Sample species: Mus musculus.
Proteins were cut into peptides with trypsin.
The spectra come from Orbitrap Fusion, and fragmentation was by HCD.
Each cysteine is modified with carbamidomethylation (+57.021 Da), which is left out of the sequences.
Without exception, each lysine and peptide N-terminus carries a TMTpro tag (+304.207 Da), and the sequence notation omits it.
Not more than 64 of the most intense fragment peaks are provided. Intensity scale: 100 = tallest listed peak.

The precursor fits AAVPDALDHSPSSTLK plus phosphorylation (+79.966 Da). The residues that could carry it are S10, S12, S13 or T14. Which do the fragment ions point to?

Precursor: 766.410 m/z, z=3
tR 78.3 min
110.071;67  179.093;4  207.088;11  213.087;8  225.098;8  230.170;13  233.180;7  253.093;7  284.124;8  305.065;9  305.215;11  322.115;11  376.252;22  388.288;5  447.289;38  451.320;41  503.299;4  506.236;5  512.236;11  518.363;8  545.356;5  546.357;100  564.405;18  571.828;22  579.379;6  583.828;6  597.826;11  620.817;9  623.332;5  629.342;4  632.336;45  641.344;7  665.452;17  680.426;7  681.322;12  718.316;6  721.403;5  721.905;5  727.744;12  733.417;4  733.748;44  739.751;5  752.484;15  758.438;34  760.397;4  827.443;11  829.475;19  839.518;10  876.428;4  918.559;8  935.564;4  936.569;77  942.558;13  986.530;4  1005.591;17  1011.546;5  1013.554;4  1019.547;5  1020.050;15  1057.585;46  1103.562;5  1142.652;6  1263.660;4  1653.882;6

The site is S10, and the peptide is written AAVPDALDHS[Phospho]PSSTLK. When tested against b10²⁺ at 681.322, y5 at 839.518 and y6 at 936.569, the placement at S10 holds and the placement at S12 does not. ion(s): b10²⁺ at 681.322, y4 at 752.484 and y6 at 936.569 | fits: S10 | does not fit: S13. It is S10, and not T14, that fits y3 at 665.452, y4 at 752.484 and y6 at 936.569.

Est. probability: 0.99
Annotation: 110.071 -> imm. H, 213.087 -> int. PD, 225.098 -> int. DH-CO, 253.093 -> int. DH, 284.124 -> int. PDA, 305.065 -> int. HS[Phospho], 305.215 -> cleaved tag, 376.252 -> b1, 447.289 -> b2, 451.320 -> y1, 503.299 -> y7-H3PO4²⁺, 512.236 -> int. PDALD, 518.363 -> a3, 546.357 -> b3, 564.405 -> y2, 571.828 -> y8-H3PO4²⁺, 597.826 -> b9²⁺, 620.817 -> y8²⁺, 629.342 -> y9-H3PO4²⁺, 632.336 -> b10-H3PO4²⁺, 665.452 -> y3, 681.322 -> b10²⁺, 721.403 -> y11-H3PO4²⁺, 721.905 -> y11-H3PO4²⁺ M+1, 733.748 -> p-H3PO4³⁺, 752.484 -> y4, 758.438 -> b5, 760.397 -> p-H2O³⁺, 827.443 -> y13-H3PO4²⁺, 829.475 -> b6, 839.518 -> y5, 876.428 -> y13²⁺, 918.559 -> y6-H2O, 936.569 -> y6, 942.558 -> b7, 1005.591 -> y7-H3PO4, 1057.585 -> b8, 1103.562 -> y7, 1142.652 -> y8-H3PO4, 1263.660 -> b10-H3PO4, 1653.882 -> y13-H3PO4